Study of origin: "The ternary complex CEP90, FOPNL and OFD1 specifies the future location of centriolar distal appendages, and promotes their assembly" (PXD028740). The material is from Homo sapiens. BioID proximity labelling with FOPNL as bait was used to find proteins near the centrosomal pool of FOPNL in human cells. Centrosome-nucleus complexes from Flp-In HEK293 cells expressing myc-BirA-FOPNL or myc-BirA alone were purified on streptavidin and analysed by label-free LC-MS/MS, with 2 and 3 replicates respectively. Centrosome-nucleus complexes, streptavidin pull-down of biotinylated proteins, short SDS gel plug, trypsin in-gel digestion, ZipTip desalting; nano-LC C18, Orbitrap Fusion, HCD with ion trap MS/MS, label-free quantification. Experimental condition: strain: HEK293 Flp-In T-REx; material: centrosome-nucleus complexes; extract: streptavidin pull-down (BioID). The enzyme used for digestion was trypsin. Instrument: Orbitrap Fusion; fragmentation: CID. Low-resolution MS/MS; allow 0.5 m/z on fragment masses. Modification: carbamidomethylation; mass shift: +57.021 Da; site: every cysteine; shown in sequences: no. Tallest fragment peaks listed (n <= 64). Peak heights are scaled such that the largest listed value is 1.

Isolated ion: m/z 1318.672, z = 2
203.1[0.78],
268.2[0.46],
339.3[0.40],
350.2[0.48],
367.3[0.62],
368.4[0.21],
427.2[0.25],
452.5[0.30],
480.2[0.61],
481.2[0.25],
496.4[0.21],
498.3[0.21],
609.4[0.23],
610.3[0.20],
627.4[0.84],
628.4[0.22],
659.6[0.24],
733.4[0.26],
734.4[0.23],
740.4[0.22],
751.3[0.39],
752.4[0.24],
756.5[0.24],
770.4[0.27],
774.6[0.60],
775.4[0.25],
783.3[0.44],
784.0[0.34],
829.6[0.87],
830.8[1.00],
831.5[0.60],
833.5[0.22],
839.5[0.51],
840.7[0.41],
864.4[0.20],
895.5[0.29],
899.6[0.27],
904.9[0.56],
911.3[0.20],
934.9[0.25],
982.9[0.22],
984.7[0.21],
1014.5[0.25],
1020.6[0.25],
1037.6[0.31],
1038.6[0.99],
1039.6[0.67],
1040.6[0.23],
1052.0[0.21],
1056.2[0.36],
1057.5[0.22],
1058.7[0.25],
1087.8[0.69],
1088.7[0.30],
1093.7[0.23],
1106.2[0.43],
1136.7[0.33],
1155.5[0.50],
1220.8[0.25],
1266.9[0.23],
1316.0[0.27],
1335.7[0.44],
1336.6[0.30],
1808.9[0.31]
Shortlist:
* EPEAAGPVGTEPTVETLEPLGVLFPS (0.90)
Elemental formula: C119H186N26O41 | Share of listed intensity explained: 29% | Backbone bonds with an ion: 8 of 25 | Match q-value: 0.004 | From protein: DNA-directed RNA polymerase I subunit RPA34 (POLR1G, O15446) | Peptide ends: one end was not made by the enzyme
Annotated peaks:
203.1,y2
350.2,y3
427.2,b4
480.2,b5-18
481.2,b5-18 iso1
498.3,b5
733.4,b8-18
751.3,b8
752.4,b8 iso1
829.6,y8
1020.6,b11-18
1038.6,b11
1039.6,b11 iso1
1335.7,b14
1336.6,b14 iso1